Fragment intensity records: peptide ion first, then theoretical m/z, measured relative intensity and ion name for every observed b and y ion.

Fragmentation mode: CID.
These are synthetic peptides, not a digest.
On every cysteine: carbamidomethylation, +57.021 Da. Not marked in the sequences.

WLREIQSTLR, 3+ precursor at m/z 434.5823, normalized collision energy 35
175.119 33 = y1
238.645 33 = y4++
288.203 83 = y2
300.171 83 = b2
302.674 83 = y5++
349.703 117 = b5++
359.216 33 = y6++
389.251 133 = y3
413.732 367 = b6++
457.248 33 = b7++
476.283 1000 = y4
501.788 767 = y8++
558.330 550 = y9++
585.314 183 = b4
604.341 367 = y5
698.398 100 = b5
826.457 17 = b6

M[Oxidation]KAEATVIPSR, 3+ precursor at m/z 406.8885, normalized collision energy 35
175.119 30 = y1
180.106 90 = y3++
236.648 120 = y4++
262.151 30 = y2
274.131 10 = b5++
286.182 60 = y5++
324.655 50 = b6++
336.706 30 = y6++
359.204 1000 = y3
372.224 20 = y7++
374.189 330 = b7++
430.731 700 = b8++
472.288 300 = y4
476.217 20 = b4
479.257 40 = b9++
522.773 20 = b10++
536.311 10 = y10++
547.254 40 = b5
571.356 60 = y5
648.302 80 = b6
747.371 270 = b7
860.455 30 = b8

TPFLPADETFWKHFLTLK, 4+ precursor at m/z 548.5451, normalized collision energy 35
181.126 10 = y3++
199.108 71 = b2
311.202 30 = y5++
346.176 51 = b3
358.215 30 = y8+++
361.245 30 = y3
379.732 30 = y6++
407.238 40 = y9+++
440.920 232 = y10+++
459.260 141 = b4
474.329 40 = y4
483.934 252 = y11+++
522.277 141 = y12+++
524.261 71 = b13+++
536.819 202 = y8++
556.313 20 = b5
573.284 30 = b14+++
578.307 1000 = y14+++
610.353 333 = y9++
616.001 252 = y15+++
621.397 51 = y5
627.350 71 = b6
644.661 20 = b16+++
660.877 323 = y10++
665.024 101 = y16+++
682.356 51 = b17+++
697.375 242 = y17+++
717.359 71 = b12++
725.398 131 = y11++
742.377 141 = b7
758.456 61 = y6
782.912 212 = y12++
785.888 30 = b13++
818.430 81 = y13++
859.422 20 = b14++
866.956 586 = y14++
871.420 51 = b8
966.488 10 = b16++
972.467 20 = b9

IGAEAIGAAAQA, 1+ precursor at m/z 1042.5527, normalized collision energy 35
442.230 60 = b5
488.246 80 = y6
555.314 90 = b6
601.330 80 = y7
612.335 30 = b7
672.367 40 = y8
683.372 170 = b8
754.409 450 = b9
801.410 20 = y9
825.446 610 = b10
872.447 90 = y10
953.505 1000 = b11

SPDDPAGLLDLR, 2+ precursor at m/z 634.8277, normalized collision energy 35
185.092 10 = b2
288.203 450 = y2
300.119 70 = b3
403.230 70 = y3
415.146 520 = b4
427.758 100 = y8++
485.272 20 = y9++
512.199 20 = b5
516.314 150 = y4
542.785 10 = y10++
583.236 70 = b6
591.312 160 = y11++
629.398 10 = y5
686.420 160 = y6
753.341 120 = b8
757.457 90 = y7
854.509 1000 = y8
866.425 70 = b9
969.536 130 = y9
981.452 420 = b10
1084.563 80 = y10
1094.536 20 = b11

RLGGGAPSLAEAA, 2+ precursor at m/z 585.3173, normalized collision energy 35
290.135 10 = y3
361.172 20 = y4
441.257 60 = b5
505.275 400 = b11++
512.294 90 = b6
540.793 1000 = b12++
658.341 70 = y7
696.379 20 = b8
809.463 70 = b9
880.500 80 = b10
1009.543 90 = b11